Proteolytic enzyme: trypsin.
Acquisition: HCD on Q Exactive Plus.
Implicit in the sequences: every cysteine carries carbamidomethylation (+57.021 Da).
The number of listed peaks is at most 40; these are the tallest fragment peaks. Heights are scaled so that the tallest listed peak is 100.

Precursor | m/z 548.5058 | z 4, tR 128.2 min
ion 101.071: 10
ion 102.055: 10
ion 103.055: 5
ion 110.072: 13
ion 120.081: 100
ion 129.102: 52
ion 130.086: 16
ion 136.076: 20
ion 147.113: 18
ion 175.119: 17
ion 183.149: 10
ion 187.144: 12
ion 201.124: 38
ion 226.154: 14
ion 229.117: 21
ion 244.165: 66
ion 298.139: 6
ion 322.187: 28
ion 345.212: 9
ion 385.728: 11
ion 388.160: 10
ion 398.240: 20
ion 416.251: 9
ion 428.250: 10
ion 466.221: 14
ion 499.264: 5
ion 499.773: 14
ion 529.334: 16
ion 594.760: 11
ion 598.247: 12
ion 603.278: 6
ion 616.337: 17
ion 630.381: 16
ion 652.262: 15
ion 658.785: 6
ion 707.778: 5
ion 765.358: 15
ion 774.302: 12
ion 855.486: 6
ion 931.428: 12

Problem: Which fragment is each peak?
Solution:
* 101.07 = Imm-Q
* 102.06 = Imm-E
* 110.07 = Imm-H
* 120.08 = Imm-F
* 129.10 = y1-H2O
* 130.09 = y1-NH3
* 147.11 = y1
* 201.12 = a2
* 226.15 = y2-H2O
* 229.12 = b2
* 244.17 = y2
* 345.21 = y3
* 398.24 = y4-H2O
* 416.25 = y4
* 466.22 = b9-H3PO4^2
* 529.33 = y5
* 594.76 = b11-H3PO4^2
* 630.38 = y6
* 658.79 = b12-H3PO4^2
* 707.78 = b12^2
* 765.36 = b7
* 931.43 = b9-H3PO4

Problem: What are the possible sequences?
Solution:
1. VEEGGRHPS[+79.9663]PCQFTIATPK - 0.99